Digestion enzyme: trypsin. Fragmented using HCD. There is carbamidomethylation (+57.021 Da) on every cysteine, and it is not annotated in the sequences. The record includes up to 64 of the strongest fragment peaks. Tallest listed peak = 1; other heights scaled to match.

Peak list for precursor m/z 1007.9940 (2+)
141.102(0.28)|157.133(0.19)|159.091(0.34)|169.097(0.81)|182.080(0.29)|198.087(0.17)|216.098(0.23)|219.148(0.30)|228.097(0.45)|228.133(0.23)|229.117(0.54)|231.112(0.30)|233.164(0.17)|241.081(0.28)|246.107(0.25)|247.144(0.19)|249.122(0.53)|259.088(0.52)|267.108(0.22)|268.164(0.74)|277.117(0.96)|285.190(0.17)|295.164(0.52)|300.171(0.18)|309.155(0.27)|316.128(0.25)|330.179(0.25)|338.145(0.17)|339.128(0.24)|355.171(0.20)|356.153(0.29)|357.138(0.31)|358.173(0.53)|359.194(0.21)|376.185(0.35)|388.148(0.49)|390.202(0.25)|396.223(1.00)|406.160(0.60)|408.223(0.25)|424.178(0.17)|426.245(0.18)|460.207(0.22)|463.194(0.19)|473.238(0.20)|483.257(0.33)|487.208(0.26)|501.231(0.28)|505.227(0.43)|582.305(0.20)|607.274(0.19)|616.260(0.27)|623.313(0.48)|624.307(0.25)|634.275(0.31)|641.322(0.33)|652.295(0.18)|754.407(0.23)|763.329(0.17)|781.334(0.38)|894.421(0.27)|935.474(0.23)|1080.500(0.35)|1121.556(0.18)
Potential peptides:
* EFVEEFIWPAVQSSALY (0.99)
Mods: none; Formula: C97H135N19O28; Theoretical neutral mass: 2013.9724 Da; Mass error: +0.5 ppm; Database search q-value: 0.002; Observed mass: 2013.973 Da
Explained peaks:
141.102(0.28) ?|157.133(0.19) ?|159.091(0.34) immonium W|169.097(0.81) ?|182.080(0.29) y1+|198.087(0.17) ?|216.098(0.23) ?|219.148(0.30) ?|228.097(0.45) SSA-H2O internal|228.133(0.23) ?|229.117(0.54) ?|231.112(0.30) ?|233.164(0.17) ?|241.081(0.28) ?|246.107(0.25) SSA internal|247.144(0.19) ?|249.122(0.53) a2+|259.088(0.52) ?|267.108(0.22) ?|268.164(0.74) PAV internal|277.117(0.96) b2+|285.190(0.17) ?|295.164(0.52) y2+|300.171(0.18) ?|309.155(0.27) ?|316.128(0.25) ?|330.179(0.25) ?|338.145(0.17) ?|339.128(0.24) ?|355.171(0.20) WPA internal|356.153(0.29) ?|357.138(0.31) ?|358.173(0.53) b3-H2O+|359.194(0.21) SSAL internal|376.185(0.35) b3+|388.148(0.49) EEF-H2O internal|390.202(0.25) EFI internal|396.223(1.00) PAVQ internal|406.160(0.60) EEF internal|408.223(0.25) ?|424.178(0.17) ?|426.245(0.18) ?|460.207(0.22) ?|463.194(0.19) ?|473.238(0.20) ?|483.257(0.33) PAVQS internal|487.208(0.26) ?|501.231(0.28) ?|505.227(0.43) b4+|582.305(0.20) ?|607.274(0.19) ?|616.260(0.27) b5-H2O+|623.313(0.48) ?|624.307(0.25) ?|634.275(0.31) b5+|641.322(0.33) ?|652.295(0.18) ?|754.407(0.23) ?|763.329(0.17) b6-H2O+|781.334(0.38) b6+|894.421(0.27) b7+|935.474(0.23) y9+|1080.500(0.35) b8+|1121.556(0.18) y10+